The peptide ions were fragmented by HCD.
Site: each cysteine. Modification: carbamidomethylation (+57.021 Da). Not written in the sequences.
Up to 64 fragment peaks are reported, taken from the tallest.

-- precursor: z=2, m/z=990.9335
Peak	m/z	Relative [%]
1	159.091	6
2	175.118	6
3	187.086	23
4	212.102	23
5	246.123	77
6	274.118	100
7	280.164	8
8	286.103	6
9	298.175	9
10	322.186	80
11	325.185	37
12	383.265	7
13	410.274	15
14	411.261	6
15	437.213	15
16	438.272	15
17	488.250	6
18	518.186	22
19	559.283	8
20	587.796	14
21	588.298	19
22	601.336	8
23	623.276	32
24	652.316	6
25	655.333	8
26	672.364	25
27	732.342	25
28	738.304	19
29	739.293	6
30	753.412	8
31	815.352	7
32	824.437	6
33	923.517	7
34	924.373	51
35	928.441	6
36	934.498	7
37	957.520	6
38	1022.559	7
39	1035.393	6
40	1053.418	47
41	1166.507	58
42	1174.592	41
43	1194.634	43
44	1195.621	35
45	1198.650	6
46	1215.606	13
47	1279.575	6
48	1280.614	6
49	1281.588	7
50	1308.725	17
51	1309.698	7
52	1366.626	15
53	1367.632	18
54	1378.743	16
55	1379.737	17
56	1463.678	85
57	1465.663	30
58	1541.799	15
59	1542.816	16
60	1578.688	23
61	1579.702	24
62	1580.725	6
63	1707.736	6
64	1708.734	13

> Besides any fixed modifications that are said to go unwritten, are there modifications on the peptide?
No reportable modification.

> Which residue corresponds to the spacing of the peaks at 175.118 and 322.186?
The separation is 147.068, consistent with phenylalanine (F) at residue mass 147.068.

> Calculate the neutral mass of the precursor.
1979.852 Da, obtained as 2 × (m/z − 1.00728).

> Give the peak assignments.
imm(W) 159.091; y1 175.118; a2 246.123; b2 274.118; int(PSL-H2O) 280.164; int(PSL) 298.175; y2 322.186; int(PSLL) 411.261; y3 437.213; b4 518.186; y5 623.276; y12++ 732.342; y6 738.304; b7 815.352; y7 924.373; b8 928.441; y8 1053.418; y9 1166.507; y10 1279.575; y11 1366.626; y11 isotope 1367.632; y12 1463.678; y13 1578.688; y13 isotope 1579.702; y14 1707.736

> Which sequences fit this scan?
SWEDPSLLEWDADDFR
ID confidence: 0.99
Other candidates: none

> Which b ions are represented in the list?
b2, b4, b7 and b8.

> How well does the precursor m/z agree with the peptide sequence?
From the calculated m/z, 990.9341, an error of -0.7 ppm follows.

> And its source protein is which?
RNA-binding protein 42 (RBM42, Q9BTD8), residues 367 to 382.

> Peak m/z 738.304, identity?
The peak at m/z 738.304 is assigned to y6, which represents the last 6 residues (DADDFR), charge 1+.